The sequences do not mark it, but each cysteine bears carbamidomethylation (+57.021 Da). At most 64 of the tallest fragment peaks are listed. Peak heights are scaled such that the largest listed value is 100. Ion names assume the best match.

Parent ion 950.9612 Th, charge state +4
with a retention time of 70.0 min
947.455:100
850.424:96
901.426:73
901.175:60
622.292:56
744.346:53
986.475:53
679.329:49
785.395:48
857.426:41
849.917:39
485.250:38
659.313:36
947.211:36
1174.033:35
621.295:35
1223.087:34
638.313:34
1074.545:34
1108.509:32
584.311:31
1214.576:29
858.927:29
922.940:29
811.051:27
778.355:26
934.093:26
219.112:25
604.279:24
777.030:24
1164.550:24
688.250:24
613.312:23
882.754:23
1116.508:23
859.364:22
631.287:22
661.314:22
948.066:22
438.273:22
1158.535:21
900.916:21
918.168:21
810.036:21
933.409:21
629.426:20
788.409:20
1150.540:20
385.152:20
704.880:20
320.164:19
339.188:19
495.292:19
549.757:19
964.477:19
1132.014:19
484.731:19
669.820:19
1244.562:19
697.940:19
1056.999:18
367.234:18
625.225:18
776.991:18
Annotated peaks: y5 = 584.311, y6 = 744.346, y7 = 857.426, y8 = 986.475, y10++ = 622.292, y20++ = 1164.550, b6 = 659.313, b8 = 901.426, b10 = 1158.535, b22++ = 1223.087, y8-H2O++ = 484.731, y9-NH3++ = 549.757, y11-H2O++ = 669.820, b11-H2O++ = 621.295, b14-NH3++ = 785.395, b22-NH3++ = 1214.576
First choice: ISHSYAEIEQTITLDHSEGFSVLQEELCTAQHK (very likely, 90%)
Molecular formula: C164H254N44O58S
Explained intensity: 30%
Species: Homo sapiens
Order not fixed by the main ion series: I1-A6, E7-I8, E9-Q10, T11-T13, L14-V22, Q24-E25, T29-K33

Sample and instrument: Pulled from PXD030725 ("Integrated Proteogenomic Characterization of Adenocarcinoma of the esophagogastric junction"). The sample material stems from Homo sapiens. Sample conditions: material: esophagogastric junction tissue. The proteins underwent trypsin digestion. Data were collected on autoflex.